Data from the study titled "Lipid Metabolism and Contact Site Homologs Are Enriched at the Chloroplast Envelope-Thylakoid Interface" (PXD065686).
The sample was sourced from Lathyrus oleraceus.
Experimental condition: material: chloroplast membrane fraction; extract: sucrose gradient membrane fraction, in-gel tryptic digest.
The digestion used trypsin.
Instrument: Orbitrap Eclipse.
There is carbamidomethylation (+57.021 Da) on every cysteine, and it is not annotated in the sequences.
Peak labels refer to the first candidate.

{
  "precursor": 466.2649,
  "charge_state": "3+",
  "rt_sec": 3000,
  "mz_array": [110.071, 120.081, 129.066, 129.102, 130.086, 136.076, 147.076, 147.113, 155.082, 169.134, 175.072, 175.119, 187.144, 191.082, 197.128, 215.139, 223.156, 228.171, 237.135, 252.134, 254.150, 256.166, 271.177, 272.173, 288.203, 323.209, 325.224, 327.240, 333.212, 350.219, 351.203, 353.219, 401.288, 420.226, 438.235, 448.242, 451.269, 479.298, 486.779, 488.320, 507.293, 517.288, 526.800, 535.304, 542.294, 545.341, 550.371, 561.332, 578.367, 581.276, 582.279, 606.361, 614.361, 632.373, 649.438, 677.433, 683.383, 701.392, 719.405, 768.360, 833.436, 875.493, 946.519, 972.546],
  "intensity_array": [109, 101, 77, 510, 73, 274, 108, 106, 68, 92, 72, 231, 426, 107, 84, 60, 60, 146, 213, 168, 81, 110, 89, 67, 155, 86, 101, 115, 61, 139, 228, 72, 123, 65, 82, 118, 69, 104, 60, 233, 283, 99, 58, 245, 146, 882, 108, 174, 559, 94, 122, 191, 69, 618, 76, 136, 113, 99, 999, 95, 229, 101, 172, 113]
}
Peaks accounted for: 147.113 y1, 333.212 y3, 448.242 y4, 561.332 y5, 833.436 y8, 946.519 y9, 542.294 y10 2+, 215.139 b2, 451.269 b4, 129.102 y1-H2O, 130.086 y1-NH3, 197.128 b2-H2O, 187.144 a2, 110.071 H immonium
ID: TLVHISGQLDSVK 99%
Modifications: none; Chemical formula: C61H105N17O20; Calculated monoisotopic mass: 1395.7722 Da; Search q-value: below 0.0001; Protein: Long chain acyl-CoA synthetase 9 (KIW84_061175, A0A9D5A3T3); Residues: 190-202; Taxon: Pisum sativum; Precursor neutral mass: 1395.773 Da; Order taken from the database: T1-L2, S6-Q8, S11-V12
Probably mixed in: VKVPPGVSSGSILR, 3+, precursor 465.95. Ions: 175.119 y1, 228.171 b2, 288.203 y2, 327.240 b3, 401.288 y3, 488.320 y4, 545.341 y5, 578.367 b6, 632.373 y6, 677.433 b7, 719.405 y7, 875.493 y9, 972.546 y10